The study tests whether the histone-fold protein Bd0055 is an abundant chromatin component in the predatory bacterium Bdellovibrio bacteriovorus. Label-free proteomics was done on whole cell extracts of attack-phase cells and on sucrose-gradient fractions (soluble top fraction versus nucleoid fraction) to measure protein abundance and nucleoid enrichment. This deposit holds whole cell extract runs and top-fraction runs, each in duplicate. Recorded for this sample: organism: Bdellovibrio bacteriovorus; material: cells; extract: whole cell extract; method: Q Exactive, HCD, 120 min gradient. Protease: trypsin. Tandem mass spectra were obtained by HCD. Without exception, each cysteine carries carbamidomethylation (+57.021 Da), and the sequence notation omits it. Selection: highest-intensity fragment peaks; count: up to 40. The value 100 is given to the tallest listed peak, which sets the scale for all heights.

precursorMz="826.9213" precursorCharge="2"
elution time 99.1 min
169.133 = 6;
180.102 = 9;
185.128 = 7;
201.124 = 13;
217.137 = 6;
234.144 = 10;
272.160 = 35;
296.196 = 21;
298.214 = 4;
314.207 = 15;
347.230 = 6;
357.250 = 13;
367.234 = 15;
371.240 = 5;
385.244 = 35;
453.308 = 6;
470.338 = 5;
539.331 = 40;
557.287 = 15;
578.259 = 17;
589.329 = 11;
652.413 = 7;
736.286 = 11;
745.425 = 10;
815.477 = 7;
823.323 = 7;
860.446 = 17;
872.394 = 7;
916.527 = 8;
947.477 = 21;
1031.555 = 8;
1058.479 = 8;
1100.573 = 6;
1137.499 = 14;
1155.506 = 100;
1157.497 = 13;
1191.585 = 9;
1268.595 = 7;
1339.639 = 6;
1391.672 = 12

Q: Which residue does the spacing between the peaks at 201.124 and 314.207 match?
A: gap=113.083; residue=leucine or isoleucine (L/I); residue mass=113.084

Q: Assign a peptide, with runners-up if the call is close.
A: ISLALPGEAEDHSWK (very strong)

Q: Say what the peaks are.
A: {"1155.506": "y10", "272.160": "int. SLA", "385.244": "b4", "296.196": "b3-18", "578.259": "y10(2+)", "314.207": "b3", "557.287": "y4", "367.234": "b4-18", "1137.499": "y10-18", "357.250": "a4", "201.124": "b2", "652.413": "b7", "1268.595": "y11", "872.394": "y7", "185.128": "int. LA", "1339.639": "y12", "298.214": "int. LAL"}
Likely also present: LM[+15.9949]EACDTYIPAPVR (2+), giving y3 371.240, y5 539.331, y7 815.477, y8 916.527, y9 1031.555, y10 1191.585, y12 1391.672